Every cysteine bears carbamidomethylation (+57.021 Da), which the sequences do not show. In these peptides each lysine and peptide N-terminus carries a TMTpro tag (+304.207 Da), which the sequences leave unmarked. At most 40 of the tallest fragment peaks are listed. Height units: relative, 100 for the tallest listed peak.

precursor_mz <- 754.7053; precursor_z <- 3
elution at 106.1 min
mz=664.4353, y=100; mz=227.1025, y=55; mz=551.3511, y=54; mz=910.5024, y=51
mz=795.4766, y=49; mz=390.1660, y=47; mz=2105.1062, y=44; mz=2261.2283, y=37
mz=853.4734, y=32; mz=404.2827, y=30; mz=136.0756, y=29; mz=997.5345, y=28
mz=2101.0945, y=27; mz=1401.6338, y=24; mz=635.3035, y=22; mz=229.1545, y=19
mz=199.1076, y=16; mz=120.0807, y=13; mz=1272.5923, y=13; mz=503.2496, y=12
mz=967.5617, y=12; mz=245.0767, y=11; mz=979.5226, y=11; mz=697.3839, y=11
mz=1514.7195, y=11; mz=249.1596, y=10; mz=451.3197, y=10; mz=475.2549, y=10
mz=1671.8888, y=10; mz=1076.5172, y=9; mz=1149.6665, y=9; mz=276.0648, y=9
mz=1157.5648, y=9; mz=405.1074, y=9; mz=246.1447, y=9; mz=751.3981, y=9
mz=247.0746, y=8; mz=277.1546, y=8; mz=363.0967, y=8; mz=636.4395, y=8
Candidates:
* VFIMDSCDELIPEYLN: 99%
Modifications: only the fixed ones
Chemical formula: C95[13C]7H157N19[15N]2O32S2
Calculated mass: 2261.0920 Da
Explained intensity: 73%
Cleavages seen: 12 of 15
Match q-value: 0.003
Source protein: Heat shock protein HSP 90-beta (Hsp90ab1, P34058)
Protein's organism: Rattus norvegicus
What each peak is: 120.0807: immonium F; 136.0756: immonium Y; 199.1076: int(PE-CO); 227.1025: int(PE); 245.0767: int(DE); 246.1447: y2; 247.0746: int(MD); 249.1596: int(YL-CO); 276.0648: int(CD); 277.1546: int(YL); 363.0967: int(DSC); 390.1660: int(PEY); 404.2827: b1; 405.1074: int(CDE); 503.2496: int(IPEY); 551.3511: b2; 635.3035: y5; 636.4395: a3; 664.4353: b3; 795.4766: b4; 910.5024: b5; 979.5226: b6-H2O; 997.5345: b6; 1157.5648: b7; 1272.5923: b8; 1401.6338: b9; 1514.7195: b10

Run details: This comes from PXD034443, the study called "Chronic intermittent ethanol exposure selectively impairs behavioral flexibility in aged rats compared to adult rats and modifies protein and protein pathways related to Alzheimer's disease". Taxon: Rattus norvegicus. Recorded for this sample: material: hippocampus; time: young adult (8 weeks old at start); tmt mix: ethanol gavage and water gavage rats; fraction: 21. The protein sample was treated with trypsin for digestion. Data were collected on Q Exactive HF.